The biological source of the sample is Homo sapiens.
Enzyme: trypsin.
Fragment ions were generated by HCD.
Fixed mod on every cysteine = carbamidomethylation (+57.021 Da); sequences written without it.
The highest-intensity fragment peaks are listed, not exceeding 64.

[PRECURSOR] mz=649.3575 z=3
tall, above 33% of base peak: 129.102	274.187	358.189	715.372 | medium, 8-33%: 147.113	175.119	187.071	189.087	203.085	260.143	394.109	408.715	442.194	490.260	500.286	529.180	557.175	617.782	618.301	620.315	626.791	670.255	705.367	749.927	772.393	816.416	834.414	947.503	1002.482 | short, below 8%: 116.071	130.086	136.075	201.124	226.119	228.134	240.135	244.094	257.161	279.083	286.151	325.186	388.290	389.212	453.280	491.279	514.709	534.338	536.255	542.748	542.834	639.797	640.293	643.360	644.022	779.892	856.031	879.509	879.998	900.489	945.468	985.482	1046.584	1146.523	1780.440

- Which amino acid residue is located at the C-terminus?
  It is lysine (K).

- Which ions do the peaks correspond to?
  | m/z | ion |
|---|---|
| 147.113 | y1 +K |
| 388.290 | y3 +LK |
| 705.367 | y6 +DSD |
| 834.414 | y7 +E |
| 947.503 | y8 +L |
| 1046.584 | y9 +V |
| 749.927 | y13++ |
| 879.509 | y15++ +MK |
| 189.087 | b2 +ST |
| 772.393 | b7 |
| 900.489 | b8 +K |
| 500.286 | b9++ +V |
| 779.892 | b14++ |
| 129.102 | y1-H2O |
| 130.086 | y1-NH3 |
| 816.416 | y7-H2O |
| 408.715 | y7-H2O++ |
| 491.279 | b9-H2O++ |
| 643.360 | precursor-H2O+++ |
| 325.186 | int PVQ |
| 453.280 | int KPVQ |

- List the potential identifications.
  STMKPVQKVLEDSDLKK (0.99)